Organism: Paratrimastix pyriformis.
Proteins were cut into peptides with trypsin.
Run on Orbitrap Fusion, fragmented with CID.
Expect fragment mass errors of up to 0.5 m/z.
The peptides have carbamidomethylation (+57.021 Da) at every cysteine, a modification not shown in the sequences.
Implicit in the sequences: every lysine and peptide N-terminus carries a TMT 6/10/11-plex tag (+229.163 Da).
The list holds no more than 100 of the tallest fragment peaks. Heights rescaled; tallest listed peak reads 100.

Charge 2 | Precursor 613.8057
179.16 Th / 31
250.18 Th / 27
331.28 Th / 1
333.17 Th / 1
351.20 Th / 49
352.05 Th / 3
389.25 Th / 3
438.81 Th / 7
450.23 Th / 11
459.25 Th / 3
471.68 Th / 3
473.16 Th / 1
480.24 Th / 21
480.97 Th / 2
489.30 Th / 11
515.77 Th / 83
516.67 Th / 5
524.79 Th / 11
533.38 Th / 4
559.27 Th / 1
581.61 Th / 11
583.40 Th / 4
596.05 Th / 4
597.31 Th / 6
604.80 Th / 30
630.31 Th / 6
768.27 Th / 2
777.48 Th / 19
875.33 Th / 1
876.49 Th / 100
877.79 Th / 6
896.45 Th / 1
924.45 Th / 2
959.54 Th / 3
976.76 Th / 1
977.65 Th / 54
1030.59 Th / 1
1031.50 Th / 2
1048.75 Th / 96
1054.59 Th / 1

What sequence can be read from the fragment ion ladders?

The precursor ion (m/z 613.8057, charge 2+) has a neutral mass of 1225.597 Da.

y series read C-terminus first; origin at water plus a proton (19.018):
y1 179.16: +160.14 = C(+57.02)
y2 250.18: +71.02 = A
y3 351.20: +101.02 = T
y4 450.23: +99.03 = V
y5 597.31: +147.08 = F
y7 768.27: +170.96 = a mass that would fit G + N
How far from the last y ion to MH+? 458.33 = a mass that would fit D + N, or Q + T, after taking off the terminal +229.16

b series, N-terminal end first, starting from the mass of a proton (1.007):
b1 331.28: +330.27 = T with the terminal +229.16
b2 459.25: +127.97 = Q
b4 630.31: +171.06 = a mass that would fit G + N
b5 777.48: +147.17 = F
b6 876.49: +99.01 = V
b7 977.65: +101.16 = T
b8 1048.75: +71.10 = A
Remaining mass between the last b ion and MH+ - H2O: 159.84 = C(+57.02)

Partial sequence: TQ{171.06}FVTAC.

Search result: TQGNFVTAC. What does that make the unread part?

GN accounts for the 171.06 gap (calc. 171.064).
Calculated mass 1225.596 Da; observed 1225.597 Da.

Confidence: 0.99
Peak assignments: 179.16 (y1) | 250.18 (y2) | 351.20 (y3) | 450.23 (y4) | 597.31 (y5) | 768.27 (y7) | 331.28 (b1) | 459.25 (b2) | 630.31 (b4) | 777.48 (b5) | 876.49 (b6) | 977.65 (b7) | 1048.75 (b8) | 333.17 (y3-H2O) | 959.54 (b7-H2O) | 1030.59 (b8-H2O) | 1031.50 (b8-NH3) | 604.80 (precursor-H2O^2) | 352.05 (y3 M+1)